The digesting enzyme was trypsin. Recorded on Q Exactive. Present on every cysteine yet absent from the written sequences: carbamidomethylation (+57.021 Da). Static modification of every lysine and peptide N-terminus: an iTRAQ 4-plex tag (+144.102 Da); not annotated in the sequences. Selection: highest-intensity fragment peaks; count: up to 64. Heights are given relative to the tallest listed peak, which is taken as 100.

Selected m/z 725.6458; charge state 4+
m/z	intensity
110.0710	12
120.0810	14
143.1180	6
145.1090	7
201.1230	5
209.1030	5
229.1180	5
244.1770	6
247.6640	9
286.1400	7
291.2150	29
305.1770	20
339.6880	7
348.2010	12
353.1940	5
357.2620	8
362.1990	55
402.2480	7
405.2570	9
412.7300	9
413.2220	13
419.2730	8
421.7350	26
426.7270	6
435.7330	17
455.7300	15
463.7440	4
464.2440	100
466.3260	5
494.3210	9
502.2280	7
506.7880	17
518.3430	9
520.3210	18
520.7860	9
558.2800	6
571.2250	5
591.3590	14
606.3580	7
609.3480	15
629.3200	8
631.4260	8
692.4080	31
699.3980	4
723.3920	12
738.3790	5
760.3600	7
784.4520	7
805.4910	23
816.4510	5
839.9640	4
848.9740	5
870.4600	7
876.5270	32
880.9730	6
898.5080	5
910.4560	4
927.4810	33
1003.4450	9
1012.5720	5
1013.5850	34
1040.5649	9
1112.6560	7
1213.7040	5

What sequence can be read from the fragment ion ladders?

The precursor has m/z 725.6458 and charge 4+, which gives a neutral mass of 2898.554 Da.

Start at 19.018 (water plus a proton) and follow the y series from the C-terminus:
y1 291.2150: +272.1972 = K(+144.10)
y2 419.2730: +128.0580 = Q
y3 520.3210: +101.0480 = T
y4 591.3590: +71.0380 = A
y5 692.4080: +101.0490 = T
y6 805.4910: +113.0830 = L/I
y7 876.5270: +71.0360 = A
y8 1013.5850: +137.0580 = H
y9 1112.6560: +99.0710 = V
y10 1213.7040: +101.0480 = T
MH+ minus the last y ion: 1685.86 = a gap that this step does not resolve

In the b series, reading runs from the N-terminus and begins at a proton (1.007):
b1 244.1770: +243.1697 = V with the terminal +144.10
b2 357.2620: +113.0850 = L/I
b3 494.3210: +137.0590 = H
b4 609.3480: +115.0270 = D
b5 723.3920: +114.0440 = N
b6 870.4600: +147.0680 = F
b7 927.4810: +57.0210 = G
b8 1040.5649: +113.0839 = L/I

Across the two ladders, b 1040.5649 to the complement of y 1213.7040: 646.30 = a gap that this step does not resolve

Partial sequence: VLHDNFGL[646.30]TVHALTATQK. L is written for L/I.

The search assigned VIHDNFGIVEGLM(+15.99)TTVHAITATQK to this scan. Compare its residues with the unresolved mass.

646.30: VEGLM(+15.99)T, 646.300 by calculation
Peptide mass: 2898.552 Da (calculated).

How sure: 99%
Fragment annotation: y1 at 291.2150, y2 at 419.2730, y3 at 520.3210, y4 at 591.3590, y5 at 692.4080, y6 at 805.4910, y7 at 876.5270, y8 at 1013.5850, y9 at 1112.6560, y10 at 1213.7040, y14²⁺ at 816.4510, y15²⁺ at 880.9730, b1 at 244.1770, b2 at 357.2620, b3 at 494.3210, b3²⁺ at 247.6640, b4 at 609.3480, b4²⁺ at 305.1770, b5 at 723.3920, b5²⁺ at 362.1990, b6 at 870.4600, b6²⁺ at 435.7330, b7 at 927.4810, b7²⁺ at 464.2440, b8 at 1040.5649, b8²⁺ at 520.7860, y2-NH3 at 402.2480, y14-CH4SO²⁺ at 784.4520, y15-CH4SO²⁺ at 848.9740, b5-H2O²⁺ at 353.1940, b6-H2O²⁺ at 426.7270, b7-NH3 at 910.4560, b7-NH3²⁺ at 455.7300, a3 at 466.3260, a8 at 1012.5720, TV internal at 201.1230, HA internal at 209.1030, VE internal at 229.1180, VEG internal at 286.1400, imm(H) at 110.0710, imm(F) at 120.0810, tag ion at 145.1090